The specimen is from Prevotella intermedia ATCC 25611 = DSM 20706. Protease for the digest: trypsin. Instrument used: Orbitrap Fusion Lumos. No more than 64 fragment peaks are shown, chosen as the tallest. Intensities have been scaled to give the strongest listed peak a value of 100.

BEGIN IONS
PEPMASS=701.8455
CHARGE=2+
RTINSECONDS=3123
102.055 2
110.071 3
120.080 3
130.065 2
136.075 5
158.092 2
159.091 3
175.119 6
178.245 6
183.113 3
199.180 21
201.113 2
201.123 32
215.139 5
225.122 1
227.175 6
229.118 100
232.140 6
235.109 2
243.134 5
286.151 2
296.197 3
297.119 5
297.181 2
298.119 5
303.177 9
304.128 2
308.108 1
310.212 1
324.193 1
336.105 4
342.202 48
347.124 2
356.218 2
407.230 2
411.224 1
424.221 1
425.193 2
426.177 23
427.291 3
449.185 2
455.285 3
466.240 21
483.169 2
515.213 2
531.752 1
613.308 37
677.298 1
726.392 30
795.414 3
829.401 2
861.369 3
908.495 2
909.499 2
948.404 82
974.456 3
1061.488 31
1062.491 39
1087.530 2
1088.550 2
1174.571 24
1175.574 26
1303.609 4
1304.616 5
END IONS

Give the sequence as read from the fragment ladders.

Converting the precursor at m/z 701.8455 (2+) to neutral mass gives 1401.676 Da.

y ladder, starting at 19.018 for water plus a proton, read from the C-terminus:
y1 175.119: +156.101 = R
y2 232.140: +57.021 = G
y3 303.177: +71.037 = A
y4 466.240: +163.063 = Y
y5 613.308: +147.068 = F
y6 726.392: +113.084 = L/I
y7 948.404: +222.012 = C(+119.00)
y8 1061.488: +113.084 = L/I
y9 1174.571: +113.083 = L/I
y10 1303.609: +129.038 = E
Beyond the last y ion, up to the whole peptide (MH+): 99.07 = V

Beginning at a proton (1.007), read the b ions from the N-terminus:
b2 229.118: +228.111 = perhaps D + L/I, or E + V, or M + P (order unknown)
b3 342.202: +113.084 = L/I
b4 455.285: +113.083 = L/I
b5 677.298: +222.013 = C(+119.00)

Peptide matched to the spectrum: VELIC[Cysteinyl]LFYAGR, computed mass 1401.678 Da. Caveat: nothing in these steps tells L from I.

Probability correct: 0.90
Peak labels:
imm(E): 102.055
imm(F): 120.080
imm(Y): 136.075
y1-17: 158.092
y1: 175.119
int LI-28: 199.180
a2: 201.123
int EL-28: 215.139
int EL-18: 225.122
int LI: 227.175
b2: 229.118
y2: 232.140
int YA: 235.109
int EL: 243.134
y3-17: 286.151
y3: 303.177
int IC[Cysteinyl]-28: 308.108
b3-18: 324.193
int IC[Cysteinyl]: 336.105
b3: 342.202
int ELI: 356.218
int LFY: 424.221
a4: 427.291
int LIC[Cysteinyl]: 449.185
b4: 455.285
y4: 466.240
int C[Cysteinyl]LF: 483.169
y5: 613.308
b5: 677.298
y6: 726.392
y7: 948.404
y8: 1061.488
y8 isotope: 1062.491
y9: 1174.571
y9 isotope: 1175.574
y10: 1303.609
y10 isotope: 1304.616